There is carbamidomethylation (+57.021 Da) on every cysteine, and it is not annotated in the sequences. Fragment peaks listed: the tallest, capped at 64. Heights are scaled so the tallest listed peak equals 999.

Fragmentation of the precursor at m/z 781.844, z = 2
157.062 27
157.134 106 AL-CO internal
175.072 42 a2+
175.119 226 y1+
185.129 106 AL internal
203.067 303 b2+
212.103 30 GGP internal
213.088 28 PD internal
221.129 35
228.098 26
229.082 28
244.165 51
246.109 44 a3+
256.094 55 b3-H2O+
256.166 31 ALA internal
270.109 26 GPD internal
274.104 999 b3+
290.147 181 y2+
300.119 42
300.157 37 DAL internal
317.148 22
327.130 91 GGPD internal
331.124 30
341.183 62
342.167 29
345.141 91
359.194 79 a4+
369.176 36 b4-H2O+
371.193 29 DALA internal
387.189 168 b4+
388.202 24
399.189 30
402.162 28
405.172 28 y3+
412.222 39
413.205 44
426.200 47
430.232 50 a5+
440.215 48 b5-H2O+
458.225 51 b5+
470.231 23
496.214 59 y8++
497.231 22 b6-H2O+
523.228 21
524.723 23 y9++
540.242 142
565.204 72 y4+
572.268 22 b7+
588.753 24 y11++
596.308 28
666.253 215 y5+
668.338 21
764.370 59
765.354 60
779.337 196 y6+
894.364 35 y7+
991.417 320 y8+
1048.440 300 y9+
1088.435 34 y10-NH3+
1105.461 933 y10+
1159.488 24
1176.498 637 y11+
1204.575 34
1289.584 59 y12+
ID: SDALAGGPDITCDDR (0.99)
Chemical formula: C61H99N19O27S
Theoretical neutral mass: 1561.6679 Da
Intensity explained: 84%
Bonds covered: 13 of 14
Precursor neutral mass: 1561.673 Da
Residues whose order the peaks leave open: S1-D2

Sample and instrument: The sample analysed here came from Bombyx mori. Digested with trypsin. Mass spectrometer: Orbitrap Exploris 480. Fragmentation method: HCD.